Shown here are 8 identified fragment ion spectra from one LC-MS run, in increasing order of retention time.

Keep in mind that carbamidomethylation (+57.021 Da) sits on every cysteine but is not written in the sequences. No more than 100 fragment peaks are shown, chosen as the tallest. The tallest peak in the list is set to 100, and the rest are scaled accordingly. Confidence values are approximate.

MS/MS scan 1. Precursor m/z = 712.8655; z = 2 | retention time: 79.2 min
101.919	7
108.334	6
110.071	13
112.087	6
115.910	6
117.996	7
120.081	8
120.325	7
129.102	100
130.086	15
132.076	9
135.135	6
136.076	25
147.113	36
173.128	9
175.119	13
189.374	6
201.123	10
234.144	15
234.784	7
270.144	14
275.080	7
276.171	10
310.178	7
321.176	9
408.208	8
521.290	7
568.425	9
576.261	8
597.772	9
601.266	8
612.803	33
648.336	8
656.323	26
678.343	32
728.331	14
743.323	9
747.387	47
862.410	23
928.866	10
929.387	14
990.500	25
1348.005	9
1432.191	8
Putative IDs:
* ISSFKDPEISSSK - almost certain, 99%
Assignments: imm F 120.08, y1-H2O 129.10, y1-NH3 130.09, y1 147.11, a2 173.13, b2 201.12, y2 234.14, b3-H2O 270.14, int. FK 276.17, y3 321.18, y4 408.21, y5 521.29, y11++ 612.80, y12++ 656.32, b6 678.34, y7 747.39, y8 862.41, y9 990.50

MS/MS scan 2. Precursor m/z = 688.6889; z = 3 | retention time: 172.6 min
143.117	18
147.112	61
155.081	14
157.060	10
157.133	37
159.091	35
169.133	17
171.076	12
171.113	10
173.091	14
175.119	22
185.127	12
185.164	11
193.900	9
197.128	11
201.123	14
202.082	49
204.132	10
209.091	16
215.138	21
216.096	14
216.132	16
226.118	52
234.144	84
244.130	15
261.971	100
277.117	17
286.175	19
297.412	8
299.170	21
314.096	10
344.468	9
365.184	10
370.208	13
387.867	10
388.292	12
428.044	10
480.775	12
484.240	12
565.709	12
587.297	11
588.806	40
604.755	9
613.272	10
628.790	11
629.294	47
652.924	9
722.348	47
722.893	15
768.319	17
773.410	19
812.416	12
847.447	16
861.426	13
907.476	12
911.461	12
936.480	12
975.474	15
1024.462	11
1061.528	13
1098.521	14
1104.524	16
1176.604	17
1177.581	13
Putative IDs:
* DKFETPGITDLSQEDKLK - highly likely, 90%
Assignments: y1 147.11, a2 216.13, b2-H2O 226.12, b2 244.13, y3 388.29, y8++ 480.78, int. PGITD 484.24, y10++ 588.81, y7 847.45, b10 1104.52, y10 1176.60

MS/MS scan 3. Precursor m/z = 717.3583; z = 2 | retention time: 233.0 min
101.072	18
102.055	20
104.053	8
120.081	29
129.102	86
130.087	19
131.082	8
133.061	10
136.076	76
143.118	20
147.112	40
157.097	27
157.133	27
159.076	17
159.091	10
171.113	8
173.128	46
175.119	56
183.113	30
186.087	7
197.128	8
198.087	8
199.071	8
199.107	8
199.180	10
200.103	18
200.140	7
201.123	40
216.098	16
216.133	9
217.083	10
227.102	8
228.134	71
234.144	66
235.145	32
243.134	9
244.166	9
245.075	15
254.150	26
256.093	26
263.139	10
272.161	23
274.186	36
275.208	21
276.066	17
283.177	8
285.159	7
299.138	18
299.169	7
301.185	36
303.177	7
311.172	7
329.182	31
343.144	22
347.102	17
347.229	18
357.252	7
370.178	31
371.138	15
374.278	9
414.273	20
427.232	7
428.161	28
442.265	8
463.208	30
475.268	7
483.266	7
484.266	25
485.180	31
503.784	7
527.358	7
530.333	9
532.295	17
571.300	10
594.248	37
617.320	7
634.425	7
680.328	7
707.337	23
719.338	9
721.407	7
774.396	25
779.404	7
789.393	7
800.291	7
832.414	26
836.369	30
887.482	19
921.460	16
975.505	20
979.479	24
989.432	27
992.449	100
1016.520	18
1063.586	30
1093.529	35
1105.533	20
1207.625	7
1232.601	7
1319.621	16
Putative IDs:
* GTGIIPSPMFEER - highly likely, 90%
Assignments: imm E 102.06, imm M 104.05, imm F 120.08, a2 131.08, b2 159.08, y1 175.12, b3-H2O 198.09, b3 216.10, a4 301.19, b4-H2O 311.17, b4 329.18, a5 414.27, b5 442.27, y12-NH3++ 680.33, y8 992.45, y9 1105.53

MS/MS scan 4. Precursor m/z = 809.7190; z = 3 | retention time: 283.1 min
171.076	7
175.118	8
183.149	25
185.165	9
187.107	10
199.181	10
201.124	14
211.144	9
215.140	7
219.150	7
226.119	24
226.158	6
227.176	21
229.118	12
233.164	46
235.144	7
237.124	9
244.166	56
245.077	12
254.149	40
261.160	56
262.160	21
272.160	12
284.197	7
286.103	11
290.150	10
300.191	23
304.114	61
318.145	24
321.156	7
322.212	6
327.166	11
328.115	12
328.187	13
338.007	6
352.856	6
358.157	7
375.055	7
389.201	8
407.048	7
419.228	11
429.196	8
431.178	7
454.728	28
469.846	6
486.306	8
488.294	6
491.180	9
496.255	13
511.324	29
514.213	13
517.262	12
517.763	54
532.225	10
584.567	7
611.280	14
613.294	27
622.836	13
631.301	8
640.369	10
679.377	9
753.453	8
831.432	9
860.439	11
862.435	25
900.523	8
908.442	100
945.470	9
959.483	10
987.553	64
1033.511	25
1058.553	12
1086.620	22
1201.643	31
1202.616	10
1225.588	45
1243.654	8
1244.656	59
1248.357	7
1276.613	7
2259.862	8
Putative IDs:
* GTLFLGDGDPQTPGYPSIDSAYR - highly likely, 90%
Assignments: y1 175.12, a3 244.17, b3-H2O 254.15, b3 272.16, int. PGY 318.15, y2-NH3 321.16, int. PQT 327.17, b4 419.23, y8++ 454.73, y4 496.26, y5 611.28, y11++ 613.29, y8 908.44, y11 1225.59
Further peaks fit a co-eluting peptide: TSDLDVSFIEGPIPK [z=2] - b3 304.11, y5 511.32, b5 532.23, y6 640.37, y7 753.45, y8 900.52, y9 987.55, y10 1086.62, y11 1201.64

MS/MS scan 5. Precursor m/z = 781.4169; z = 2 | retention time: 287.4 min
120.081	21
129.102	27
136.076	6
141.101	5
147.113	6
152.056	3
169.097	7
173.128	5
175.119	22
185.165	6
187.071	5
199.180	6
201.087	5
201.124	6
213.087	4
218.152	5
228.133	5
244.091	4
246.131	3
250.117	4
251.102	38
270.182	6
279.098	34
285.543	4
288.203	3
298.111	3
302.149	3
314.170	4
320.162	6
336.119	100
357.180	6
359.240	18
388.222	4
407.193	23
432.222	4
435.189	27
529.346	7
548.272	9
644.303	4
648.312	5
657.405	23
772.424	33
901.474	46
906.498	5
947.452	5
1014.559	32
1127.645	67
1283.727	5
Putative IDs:
* DYGVLLEDQGIALR - almost certain, 99%
Assignments: imm Y 136.08, y1 175.12, int. DQ 244.09, a2 251.10, int. GVL 270.18, b2 279.10, y2 288.20, int. YGV 320.16, b3 336.12, y3 359.24, a4 407.19, b4 435.19, y5 529.35, b5 548.27, y6 657.41, y7 772.42, y8 901.47, y9 1014.56, y10 1127.65, y12 1283.73

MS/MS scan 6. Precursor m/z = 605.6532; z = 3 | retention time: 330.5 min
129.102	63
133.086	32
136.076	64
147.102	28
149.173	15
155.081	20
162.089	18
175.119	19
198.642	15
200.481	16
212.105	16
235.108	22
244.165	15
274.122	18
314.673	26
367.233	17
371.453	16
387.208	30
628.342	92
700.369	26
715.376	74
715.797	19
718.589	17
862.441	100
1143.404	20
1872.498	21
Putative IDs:
* LCILAEPGVFSPNIER - highly likely, 90%
Assignments: int. PG 155.08, y1 175.12, int. PN 212.11, int. FS 235.11, b2 274.12, y5++ 314.67, b3 387.21, y5 628.34, b6 700.37, y6 715.38, y7 862.44

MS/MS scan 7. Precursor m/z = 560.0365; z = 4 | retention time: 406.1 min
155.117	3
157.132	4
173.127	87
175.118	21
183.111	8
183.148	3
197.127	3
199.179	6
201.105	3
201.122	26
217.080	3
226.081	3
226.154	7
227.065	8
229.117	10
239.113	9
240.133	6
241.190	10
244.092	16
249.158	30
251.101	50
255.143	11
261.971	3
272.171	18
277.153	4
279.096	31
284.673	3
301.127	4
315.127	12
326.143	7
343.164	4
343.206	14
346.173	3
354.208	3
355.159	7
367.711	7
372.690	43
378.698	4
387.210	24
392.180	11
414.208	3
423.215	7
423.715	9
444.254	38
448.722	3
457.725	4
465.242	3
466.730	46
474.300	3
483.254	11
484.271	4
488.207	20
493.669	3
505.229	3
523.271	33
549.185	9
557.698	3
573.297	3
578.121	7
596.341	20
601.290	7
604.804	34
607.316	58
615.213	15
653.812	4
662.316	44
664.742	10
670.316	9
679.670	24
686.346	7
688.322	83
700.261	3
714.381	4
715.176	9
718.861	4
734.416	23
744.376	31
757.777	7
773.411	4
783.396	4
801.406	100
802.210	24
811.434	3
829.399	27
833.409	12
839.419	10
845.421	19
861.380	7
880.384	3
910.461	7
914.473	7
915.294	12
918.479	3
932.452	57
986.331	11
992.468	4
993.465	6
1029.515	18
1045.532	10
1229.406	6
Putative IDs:
* SITRDDLLDYISTHYTAPR - almost certain, 99%
Assignments: a2 173.13, y1 175.12, b2-H2O 183.11, b2 201.12, int. DL 229.12, int. TH 239.11, int. YI-CO 249.16, int. DY-CO 251.10, y2-NH3 255.14, y2 272.17, int. YI 277.15, int. DY 279.10, int. HY 301.13, int. STH 326.14, y3 343.21, y6++ 372.69, int. LDY 392.18, y7-H2O++ 414.21, y7++ 423.22, y4 444.25, y8-H2O++ 457.73, y8++ 466.73, int. TRDD 488.21, y9++ 523.27, b5 573.30, y10++ 604.80, y5 607.32, y11++ 662.32, b6-H2O 670.32, y17+++ 679.67, b6 688.32, y12++ 718.86, y6 744.38, a7 773.41, b7-H2O 783.40, b7 801.41, y7 845.42, y8 932.45, b9 1029.52, y9 1045.53

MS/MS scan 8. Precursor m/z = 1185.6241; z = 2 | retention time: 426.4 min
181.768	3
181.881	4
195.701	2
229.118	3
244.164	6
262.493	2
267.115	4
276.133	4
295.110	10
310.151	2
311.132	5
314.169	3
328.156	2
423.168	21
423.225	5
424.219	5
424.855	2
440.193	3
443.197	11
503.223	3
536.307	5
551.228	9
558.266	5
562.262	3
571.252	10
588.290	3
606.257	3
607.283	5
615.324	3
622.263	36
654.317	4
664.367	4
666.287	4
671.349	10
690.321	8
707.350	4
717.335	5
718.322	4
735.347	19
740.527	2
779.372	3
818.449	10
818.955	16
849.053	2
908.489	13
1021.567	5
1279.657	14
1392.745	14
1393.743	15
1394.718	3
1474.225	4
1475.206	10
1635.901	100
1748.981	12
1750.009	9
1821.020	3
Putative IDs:
* M(ox)FQQALPPEVIQMIIEELPK - highly likely, 90%
Assignments: int. EV 229.12, y2 244.16, a2 267.12, int. FQ 276.13, b2 295.11, b3 423.17, int. PPEV 423.23, int. PPEVI 536.31, b4 551.23, b5-CH4SO 558.27, y5 615.32, b5 622.26, int. PPEVIQ 664.37, b6-CH4SO 671.35, a6 707.35, b6-H2O 717.34, b6-NH3 718.32, b6 735.35, y14++ 818.45, y14++ iso1 818.96, y14 1635.90, y15 1748.98

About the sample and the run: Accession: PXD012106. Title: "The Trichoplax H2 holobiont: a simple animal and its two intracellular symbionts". Species sampled: Trichoplax sp. H2. Recorded for this sample: material: whole animals. Protease for the digest: trypsin. These are HCD spectra acquired on Q Exactive.